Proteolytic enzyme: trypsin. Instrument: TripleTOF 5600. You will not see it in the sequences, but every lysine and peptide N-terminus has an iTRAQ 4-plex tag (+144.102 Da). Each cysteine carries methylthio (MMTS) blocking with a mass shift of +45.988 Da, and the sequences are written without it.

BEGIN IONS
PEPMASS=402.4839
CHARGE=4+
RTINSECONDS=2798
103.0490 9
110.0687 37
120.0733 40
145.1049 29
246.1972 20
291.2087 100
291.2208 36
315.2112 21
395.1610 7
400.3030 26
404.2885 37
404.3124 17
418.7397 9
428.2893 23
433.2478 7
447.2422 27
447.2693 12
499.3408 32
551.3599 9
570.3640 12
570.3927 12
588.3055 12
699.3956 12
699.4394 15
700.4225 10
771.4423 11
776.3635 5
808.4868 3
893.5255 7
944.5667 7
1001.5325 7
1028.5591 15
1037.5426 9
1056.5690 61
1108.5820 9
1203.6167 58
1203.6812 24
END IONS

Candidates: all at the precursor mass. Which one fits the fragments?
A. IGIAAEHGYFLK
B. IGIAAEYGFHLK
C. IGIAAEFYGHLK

Choose A, IGIAAEHGYFLK. In terms of matched b and y ions, the counts are 10 for A, 6 for B and 6 for C.

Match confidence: high
Marked peaks:
y1	291.2087
y2	404.2885
y3	551.3599
y5	771.4423
y7	1037.5426
y8	1108.5820
b2	315.2112
b3	428.2893
b4	499.3408
b5	570.3640
b6	699.3956
b7²⁺	418.7397
b8²⁺	447.2422
b9	1056.5690
b10	1203.6167
a3	400.3030
a9	1028.5591
int(AEHG)	395.1610
immonium H	110.0687